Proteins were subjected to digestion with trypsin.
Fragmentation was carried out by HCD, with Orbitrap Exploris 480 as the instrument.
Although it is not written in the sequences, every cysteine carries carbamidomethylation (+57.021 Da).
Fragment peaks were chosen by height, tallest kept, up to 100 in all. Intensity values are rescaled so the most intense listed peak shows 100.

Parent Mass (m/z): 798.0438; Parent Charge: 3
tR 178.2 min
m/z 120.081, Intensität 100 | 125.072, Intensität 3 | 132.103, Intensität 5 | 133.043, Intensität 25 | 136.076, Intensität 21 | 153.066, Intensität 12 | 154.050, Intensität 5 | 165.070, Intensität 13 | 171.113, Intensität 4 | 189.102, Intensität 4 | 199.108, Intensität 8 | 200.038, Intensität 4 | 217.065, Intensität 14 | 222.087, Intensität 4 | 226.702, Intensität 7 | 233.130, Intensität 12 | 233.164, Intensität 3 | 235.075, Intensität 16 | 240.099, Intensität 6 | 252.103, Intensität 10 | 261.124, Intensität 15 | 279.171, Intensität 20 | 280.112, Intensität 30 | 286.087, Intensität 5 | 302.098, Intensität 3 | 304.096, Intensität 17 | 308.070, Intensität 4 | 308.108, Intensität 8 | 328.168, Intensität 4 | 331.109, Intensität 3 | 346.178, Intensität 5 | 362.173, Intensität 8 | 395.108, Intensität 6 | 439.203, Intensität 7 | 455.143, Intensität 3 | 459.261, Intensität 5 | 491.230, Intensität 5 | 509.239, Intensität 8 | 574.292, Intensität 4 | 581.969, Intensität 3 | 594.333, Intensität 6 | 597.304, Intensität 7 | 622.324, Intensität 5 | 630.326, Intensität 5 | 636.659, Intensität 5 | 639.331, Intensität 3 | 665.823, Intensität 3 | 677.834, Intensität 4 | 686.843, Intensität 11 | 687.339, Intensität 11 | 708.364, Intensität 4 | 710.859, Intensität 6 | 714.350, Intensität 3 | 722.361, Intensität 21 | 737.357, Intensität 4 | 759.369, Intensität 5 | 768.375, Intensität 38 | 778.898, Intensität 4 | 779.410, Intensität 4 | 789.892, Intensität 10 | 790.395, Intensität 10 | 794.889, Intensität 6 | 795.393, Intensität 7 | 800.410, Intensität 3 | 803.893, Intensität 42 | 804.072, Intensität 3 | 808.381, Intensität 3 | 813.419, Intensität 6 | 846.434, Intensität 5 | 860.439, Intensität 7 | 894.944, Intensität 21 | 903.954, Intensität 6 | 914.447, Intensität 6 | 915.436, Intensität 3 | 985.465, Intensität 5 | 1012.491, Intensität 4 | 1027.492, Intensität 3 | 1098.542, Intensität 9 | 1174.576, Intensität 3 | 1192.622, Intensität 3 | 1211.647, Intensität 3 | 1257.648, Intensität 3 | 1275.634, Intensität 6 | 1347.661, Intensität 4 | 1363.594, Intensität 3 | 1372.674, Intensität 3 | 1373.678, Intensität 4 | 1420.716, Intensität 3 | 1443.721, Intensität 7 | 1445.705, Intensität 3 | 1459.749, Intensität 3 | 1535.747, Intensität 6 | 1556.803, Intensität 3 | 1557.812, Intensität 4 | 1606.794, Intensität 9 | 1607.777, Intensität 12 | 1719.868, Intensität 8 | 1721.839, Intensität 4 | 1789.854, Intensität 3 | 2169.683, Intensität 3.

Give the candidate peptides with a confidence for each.
YPTFIDALRDLDDALSM[+15.9949]CFL
ID confidence: 0.99
Other possibilities: n/a

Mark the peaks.
120.081,immonium F
132.103,y1
133.043,immonium C(cam)
136.076,immonium Y
171.113,internal-PT-28
199.108,internal-PT
217.065,internal-SM[+15.9949]-18
233.130,a2
235.075,internal-SM[+15.9949]
261.124,b2
279.171,y2
280.112,internal-CF-28
302.098,internal-DDA
308.108,internal-CF
328.168,internal-PTF-18
346.178,internal-PTF
362.173,b3
395.108,internal-SM[+15.9949]C
439.203,y3
455.143,internal-M[+15.9949]CF
459.261,internal-PTFI
491.230,b4-18
509.239,b4
574.292,internal-PTFID
594.333,a5
622.324,b5
710.859,b12^2+
722.361,y6-64
737.357,b6
759.369,b13-18^2+
768.375,b13^2+
794.889,b14-18^2+
795.393,b14-17^2+
803.893,b14^2+
808.381,b7
860.439,b15^2+
894.944,b16-18^2+
903.954,b16^2+
1192.622,b10
1420.716,b12
1535.747,b13
1606.794,b14
1719.868,b15
1789.854,b16-17